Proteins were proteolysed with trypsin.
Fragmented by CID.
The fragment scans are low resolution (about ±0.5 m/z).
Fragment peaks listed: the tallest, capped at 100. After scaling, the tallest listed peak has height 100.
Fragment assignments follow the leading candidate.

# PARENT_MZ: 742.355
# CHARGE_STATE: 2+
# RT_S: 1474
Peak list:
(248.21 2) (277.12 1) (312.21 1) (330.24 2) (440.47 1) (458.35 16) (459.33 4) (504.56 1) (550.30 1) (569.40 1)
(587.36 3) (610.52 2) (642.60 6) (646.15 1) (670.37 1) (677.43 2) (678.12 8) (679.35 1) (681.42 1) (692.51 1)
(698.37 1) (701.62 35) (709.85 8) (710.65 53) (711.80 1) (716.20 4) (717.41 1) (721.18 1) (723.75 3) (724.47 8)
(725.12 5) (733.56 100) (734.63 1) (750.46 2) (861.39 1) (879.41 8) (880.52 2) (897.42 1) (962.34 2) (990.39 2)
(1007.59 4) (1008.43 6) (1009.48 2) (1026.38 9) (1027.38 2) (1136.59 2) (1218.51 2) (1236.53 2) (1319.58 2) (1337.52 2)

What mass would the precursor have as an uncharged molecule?
From (m/z − 1.00728) × 2 we get 1482.695 Da.

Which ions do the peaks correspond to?
458.35 is y4, 459.33 is y4+i, 587.36 is y5, 642.60 is y10²⁺, 716.20 is b6-H2O, 733.56 is precursor-H2O²⁺, 1007.59 is y8, 1008.43 is b8-H2O, 1009.48 is b8-H2O+i, 1026.38 is b8, 1027.38 is b8+i, 1236.53 is b10

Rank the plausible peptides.
EAM(ox)EKEYEPLTK (99%)

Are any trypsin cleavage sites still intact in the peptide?
Number missed: 1, directly after K5.